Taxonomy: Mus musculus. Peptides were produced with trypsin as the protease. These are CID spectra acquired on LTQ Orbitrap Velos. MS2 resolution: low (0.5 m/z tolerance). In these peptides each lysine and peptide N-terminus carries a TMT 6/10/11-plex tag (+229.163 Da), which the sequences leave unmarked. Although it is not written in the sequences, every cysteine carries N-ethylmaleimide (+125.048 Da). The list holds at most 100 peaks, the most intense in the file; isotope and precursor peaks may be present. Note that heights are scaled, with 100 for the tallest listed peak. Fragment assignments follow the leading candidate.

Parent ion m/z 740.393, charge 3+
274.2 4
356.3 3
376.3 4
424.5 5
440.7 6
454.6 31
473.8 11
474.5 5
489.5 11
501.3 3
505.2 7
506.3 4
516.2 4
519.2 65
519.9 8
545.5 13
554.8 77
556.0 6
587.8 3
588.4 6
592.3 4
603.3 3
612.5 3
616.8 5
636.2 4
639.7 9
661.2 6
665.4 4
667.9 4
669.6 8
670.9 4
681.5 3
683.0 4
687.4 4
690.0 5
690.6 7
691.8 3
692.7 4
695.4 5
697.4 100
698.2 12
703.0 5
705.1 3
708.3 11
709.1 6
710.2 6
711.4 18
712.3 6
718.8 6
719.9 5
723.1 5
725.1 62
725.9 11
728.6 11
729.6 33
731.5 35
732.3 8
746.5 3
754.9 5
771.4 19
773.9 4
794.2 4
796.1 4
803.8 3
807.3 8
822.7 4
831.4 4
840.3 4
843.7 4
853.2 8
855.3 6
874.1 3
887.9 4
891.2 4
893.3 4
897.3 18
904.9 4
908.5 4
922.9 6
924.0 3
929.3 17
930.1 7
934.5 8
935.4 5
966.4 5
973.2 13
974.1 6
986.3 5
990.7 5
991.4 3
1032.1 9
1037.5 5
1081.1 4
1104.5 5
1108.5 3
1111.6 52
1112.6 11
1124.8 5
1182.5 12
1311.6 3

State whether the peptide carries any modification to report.
Nope.

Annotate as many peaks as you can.
b8^2 554.8, b7^2 519.2, y13^2 725.1, y10 1111.6, b6^2 454.6, b5 771.4, y6 711.4, y17-H2O^2 or y17-NH3^2 929.3, y10 M+1 1112.6, b14^2 853.2, y6 M+1 712.3, b7 1037.5, b12^2 754.9, b6 908.5, b8 1108.5, y12 1311.6, b9^2 603.3

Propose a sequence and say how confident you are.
{"DTVPEHEAPSSEPVLNLR": "99%"}

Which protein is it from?
ATP-dependent zinc metalloprotease YME1L1 (Yme1l1, O88967), residues 44 to 61.